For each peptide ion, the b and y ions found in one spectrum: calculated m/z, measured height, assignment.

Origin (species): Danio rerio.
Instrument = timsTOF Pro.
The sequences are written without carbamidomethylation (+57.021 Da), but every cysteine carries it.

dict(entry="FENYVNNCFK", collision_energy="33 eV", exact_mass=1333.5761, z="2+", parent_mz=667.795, Mz=np.array([277.118,391.161,454.212,554.225,568.255,682.298,781.366,944.429,1058.472,1187.515]), rel_int=np.array([3332,2167,4333,3332,1833,6747,9999,3833,5497,2834]), ion=["b2","b3","y3","b4","y4","y5","y6","y7","y8","y9"])

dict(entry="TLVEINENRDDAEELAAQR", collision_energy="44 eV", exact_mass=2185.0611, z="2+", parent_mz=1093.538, Mz=np.array([443.250,445.252,558.336,687.378,799.420,887.458,1002.485]), rel_int=np.array([2856,5239,6904,9999,5000,2142,9760]), ion=["b4","y4","y5","y6","b7","y8","y9"])

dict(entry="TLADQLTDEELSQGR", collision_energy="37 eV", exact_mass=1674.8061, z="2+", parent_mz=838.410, Mz=np.array([215.139,232.140,286.176,360.199,401.203,447.231,529.262,560.315,642.346,689.358,743.393,818.400,858.420,933.427,987.463,1034.475,1116.505,1147.559,1390.645]), rel_int=np.array([2863,1682,2228,1772,1545,9999,6181,2409,3681,7406,3000,4409,2500,2136,2228,5454,1000,2773,818]), ion=["b2","y2","b3","y3","b4","y4","b5","y5","b6","y6","b7","y7","b8","y8","b9","y9","b10","y10","y12"])

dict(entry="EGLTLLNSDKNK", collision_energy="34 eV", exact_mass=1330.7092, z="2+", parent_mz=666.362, Mz=np.array([187.071,261.156,300.155,389.251,401.203,504.278,514.287,591.310,627.371,705.353,741.414,818.437,931.521,943.473,1032.568,1145.652,1185.611,1202.674]), rel_int=np.array([435,4250,1449,2802,3720,2319,2610,4299,2077,8886,1836,9999,2610,1691,2367,870,580,483]), ion=["b2","y2","b3","y3","b4","y4","b5","y5","b6","y6","b7","y7","y8","b9","y9","y10","b11","y11"])

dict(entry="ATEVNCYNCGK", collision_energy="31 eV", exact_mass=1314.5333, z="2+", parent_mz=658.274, Mz=np.array([302.135,364.165,401.203,478.208,515.246,641.271,675.277,801.302,838.340,915.345,952.383,1014.413,1112.414,1143.456]), rel_int=np.array([8163,7983,5502,4404,5043,6699,5414,3945,1101,9999,826,3303,1009,2934]), ion=["b3","y3","b4","y4","b5","y5","b6","y6","b7","y7","b8","y8","b9","y9"])

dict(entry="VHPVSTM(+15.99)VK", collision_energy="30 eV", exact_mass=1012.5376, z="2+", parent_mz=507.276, Mz=np.array([237.135,246.181,393.217,433.256,494.264,581.296,680.365,768.371,777.417,867.439]), rel_int=np.array([5590,3672,7568,2090,2485,7514,3108,3276,9999,734]), ion=["b2","y2","y3","b4","y4","y5","y6","b7","y7","b8"])

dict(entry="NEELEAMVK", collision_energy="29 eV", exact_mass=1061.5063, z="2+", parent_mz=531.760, Mz=np.array([244.093,246.181,373.135,377.222,448.259,486.219,577.301,615.262,686.299,690.385,819.428,916.408,948.471]), rel_int=np.array([3073,1645,823,5888,9999,2035,7963,1904,390,2986,5366,1125,2077]), ion=["b2","y2","b3","y3","y4","b4","y5","b5","b6","y6","y7","b8","y8"])